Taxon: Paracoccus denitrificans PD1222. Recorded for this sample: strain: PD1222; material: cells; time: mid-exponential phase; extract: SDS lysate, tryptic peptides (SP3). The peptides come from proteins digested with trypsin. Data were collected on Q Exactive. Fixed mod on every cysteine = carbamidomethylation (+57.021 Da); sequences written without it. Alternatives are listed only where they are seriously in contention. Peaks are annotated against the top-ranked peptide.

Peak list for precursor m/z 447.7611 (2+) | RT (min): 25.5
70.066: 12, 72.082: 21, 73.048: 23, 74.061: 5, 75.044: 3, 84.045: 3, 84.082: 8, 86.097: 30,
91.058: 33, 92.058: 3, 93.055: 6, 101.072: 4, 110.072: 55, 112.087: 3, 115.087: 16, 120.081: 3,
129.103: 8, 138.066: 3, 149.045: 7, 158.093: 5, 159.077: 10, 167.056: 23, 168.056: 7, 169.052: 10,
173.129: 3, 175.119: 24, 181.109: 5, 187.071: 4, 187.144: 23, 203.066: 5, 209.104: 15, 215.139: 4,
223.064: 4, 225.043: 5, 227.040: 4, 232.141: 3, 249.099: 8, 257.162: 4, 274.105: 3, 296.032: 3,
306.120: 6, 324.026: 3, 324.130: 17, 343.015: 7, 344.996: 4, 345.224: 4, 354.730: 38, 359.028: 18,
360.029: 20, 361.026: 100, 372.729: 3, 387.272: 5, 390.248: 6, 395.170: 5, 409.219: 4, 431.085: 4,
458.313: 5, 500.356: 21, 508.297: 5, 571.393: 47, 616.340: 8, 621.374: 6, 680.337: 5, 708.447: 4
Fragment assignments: {"175.119": "y1", "387.272": "y3", "500.356": "y4", "571.393": "y5", "708.447": "y6", "354.730": "y6^2+", "390.248": "y7^2+", "187.071": "b2", "324.130": "b3", "395.170": "b4", "158.093": "y1-17", "257.162": "y2-17", "306.120": "b3-18", "159.077": "a2", "72.082": "V immonium", "86.097": "L/I immonium", "110.072": "H immonium", "112.087": "R-17 immonium"}
Best hit: DAHALIVR
Certainty: confident
Close rivals: none close
Elemental formula: C39H67N13O11
Precursor error: -0.7 ppm
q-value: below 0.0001
Protein match: Aminotransferase, class V (Pden_1395, A1B1V2)
Residues: 73-80
Neutral mass: 893.508 Da